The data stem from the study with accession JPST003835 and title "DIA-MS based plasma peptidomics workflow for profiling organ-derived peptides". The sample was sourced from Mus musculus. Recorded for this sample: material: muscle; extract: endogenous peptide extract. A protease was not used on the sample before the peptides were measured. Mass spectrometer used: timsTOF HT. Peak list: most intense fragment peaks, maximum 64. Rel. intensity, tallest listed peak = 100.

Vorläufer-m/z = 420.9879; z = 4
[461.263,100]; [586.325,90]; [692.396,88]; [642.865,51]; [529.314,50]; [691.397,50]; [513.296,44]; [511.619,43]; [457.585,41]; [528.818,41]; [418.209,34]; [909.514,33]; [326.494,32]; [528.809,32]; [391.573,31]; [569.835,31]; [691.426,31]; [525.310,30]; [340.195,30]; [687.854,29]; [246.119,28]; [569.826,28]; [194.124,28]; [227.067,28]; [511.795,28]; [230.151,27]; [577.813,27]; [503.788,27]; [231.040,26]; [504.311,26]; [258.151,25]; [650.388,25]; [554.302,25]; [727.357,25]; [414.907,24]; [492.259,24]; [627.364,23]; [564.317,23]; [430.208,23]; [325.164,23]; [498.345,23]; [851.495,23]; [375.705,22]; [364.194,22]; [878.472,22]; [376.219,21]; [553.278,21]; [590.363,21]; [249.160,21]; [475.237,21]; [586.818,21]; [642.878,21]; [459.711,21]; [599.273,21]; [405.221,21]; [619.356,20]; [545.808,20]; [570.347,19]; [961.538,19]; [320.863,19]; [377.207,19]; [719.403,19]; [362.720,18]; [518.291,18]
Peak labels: y3 = 376.22 | y12+++ = 461.26 | b9-H2O++ = 475.24 | y4 = 504.31 | y9++ = 528.81 | y10-NH3++ = 577.81 | y10++ = 586.33 | y11++ = 642.87 | y12++ = 691.40
Match: IGEPIDERGPIKTKQ
Estimated confidence: probable
Molecular formula: C73H125N21O24; Calculated mass: 1679.9206 Da; Precursor mass error: +1.1 ppm; Bond coverage: 6 of 14; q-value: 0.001; Residues the ladder does not order: I1-E3, E7-I11, T13-Q15